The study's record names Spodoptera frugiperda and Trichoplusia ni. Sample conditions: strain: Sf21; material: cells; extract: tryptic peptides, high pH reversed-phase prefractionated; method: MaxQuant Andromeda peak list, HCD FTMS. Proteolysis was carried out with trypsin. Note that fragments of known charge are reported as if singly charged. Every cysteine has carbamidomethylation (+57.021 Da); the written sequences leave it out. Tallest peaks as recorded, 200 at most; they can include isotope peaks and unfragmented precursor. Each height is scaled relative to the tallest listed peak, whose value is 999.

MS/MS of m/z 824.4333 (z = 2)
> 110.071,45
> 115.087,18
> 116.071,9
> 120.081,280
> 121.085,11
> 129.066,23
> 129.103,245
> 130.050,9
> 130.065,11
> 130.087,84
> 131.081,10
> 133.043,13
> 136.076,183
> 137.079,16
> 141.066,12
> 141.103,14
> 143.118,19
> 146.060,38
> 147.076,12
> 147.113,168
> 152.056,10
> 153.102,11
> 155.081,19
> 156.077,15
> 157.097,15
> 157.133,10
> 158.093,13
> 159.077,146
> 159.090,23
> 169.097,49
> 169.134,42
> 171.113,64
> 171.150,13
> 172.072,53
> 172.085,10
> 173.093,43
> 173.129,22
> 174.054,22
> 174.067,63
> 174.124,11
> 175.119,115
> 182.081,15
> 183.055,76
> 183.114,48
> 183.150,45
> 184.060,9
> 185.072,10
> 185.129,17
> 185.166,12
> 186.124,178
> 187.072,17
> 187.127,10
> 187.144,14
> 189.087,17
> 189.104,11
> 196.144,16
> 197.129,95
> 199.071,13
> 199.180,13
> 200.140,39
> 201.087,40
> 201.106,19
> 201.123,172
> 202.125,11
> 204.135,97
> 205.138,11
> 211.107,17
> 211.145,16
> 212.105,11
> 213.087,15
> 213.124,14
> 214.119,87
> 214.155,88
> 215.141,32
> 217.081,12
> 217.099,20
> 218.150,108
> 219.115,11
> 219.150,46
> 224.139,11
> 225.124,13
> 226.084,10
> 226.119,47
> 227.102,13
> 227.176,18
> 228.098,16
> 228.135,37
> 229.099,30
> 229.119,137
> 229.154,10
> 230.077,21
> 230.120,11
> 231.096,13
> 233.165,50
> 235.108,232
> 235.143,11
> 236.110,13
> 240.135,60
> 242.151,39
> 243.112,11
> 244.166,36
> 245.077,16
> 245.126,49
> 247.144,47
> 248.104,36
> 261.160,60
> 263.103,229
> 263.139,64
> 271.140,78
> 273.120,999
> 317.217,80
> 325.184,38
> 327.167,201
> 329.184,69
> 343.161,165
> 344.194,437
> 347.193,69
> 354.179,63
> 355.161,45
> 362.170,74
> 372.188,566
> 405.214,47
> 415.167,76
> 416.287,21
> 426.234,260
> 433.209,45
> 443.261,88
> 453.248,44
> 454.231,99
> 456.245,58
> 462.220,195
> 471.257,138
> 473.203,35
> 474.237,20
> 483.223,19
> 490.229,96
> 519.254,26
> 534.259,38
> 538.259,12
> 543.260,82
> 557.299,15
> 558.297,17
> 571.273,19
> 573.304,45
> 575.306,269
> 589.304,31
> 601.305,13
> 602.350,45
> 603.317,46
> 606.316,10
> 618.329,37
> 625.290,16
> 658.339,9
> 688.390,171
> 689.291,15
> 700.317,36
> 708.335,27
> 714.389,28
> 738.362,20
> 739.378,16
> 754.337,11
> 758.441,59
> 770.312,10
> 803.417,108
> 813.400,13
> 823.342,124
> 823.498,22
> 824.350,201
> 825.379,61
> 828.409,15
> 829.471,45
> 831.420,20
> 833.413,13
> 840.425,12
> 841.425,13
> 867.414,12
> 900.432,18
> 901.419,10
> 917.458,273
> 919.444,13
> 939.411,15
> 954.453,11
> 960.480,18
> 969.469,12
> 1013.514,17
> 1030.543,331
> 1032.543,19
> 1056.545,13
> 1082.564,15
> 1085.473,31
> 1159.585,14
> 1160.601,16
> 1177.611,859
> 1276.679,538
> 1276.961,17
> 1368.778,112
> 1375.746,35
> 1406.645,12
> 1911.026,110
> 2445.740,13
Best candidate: TGNVVFLNDILDEAK, very strong, 99%
Modifications: none
Molecular formula: C73H118N18O25
Precursor error: +0.3 ppm
Matched intensity: 62%
Bond coverage: 13 of 14
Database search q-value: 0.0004
Neutral mass: 1646.852 Da
Stretches of unproven order: T1-G2
Peak identities:
147.11: y1
218.15: y2
347.19: y3
462.22: y4
575.31: y5
688.39: y6
803.42: y7
917.46: y8
1030.54: y9
1177.61: y10
589.30: y10²⁺
1276.68: y11
1375.75: y12
159.08: b2
273.12: b3
372.19: b4
471.26: b5
618.33: b6
960.48: b9
129.10: y1-H2O
130.09: y1-NH3
200.14: y2-H2O
201.12: y2-NH3
329.18: y3-H2O
557.30: y5-H2O
900.43: y8-NH3
1013.51: y9-NH3
141.07: b2-H2O
354.18: b4-H2O
355.16: b4-NH3
453.25: b5-H2O
454.23: b5-NH3
714.39: b7-NH3
1056.55: b10-NH3
131.08: a2
245.13: a3
344.19: a4
443.26: a5
172.07: int. GN
173.09: int. EA-CO
186.12: int. NV-CO
199.18: int. IL-CO
201.09: int. EA
214.12: int. NV
217.08: int. DE-CO
219.15: int. VF-CO
227.18: int. IL
228.14: int. LN
229.12: int. DI
230.08: int. ND
233.17: int. FL-CO
245.08: int. DE
247.14: int. VF
261.16: int. FL
271.14: int. GNV
343.16: int. LND
456.25: int. LNDI
490.23: int. FLND
120.08: F immonium
121.09: F immonium+i
187.13: int. NV-CO+i
202.13: y2-NH3+i
230.12: int. DI+i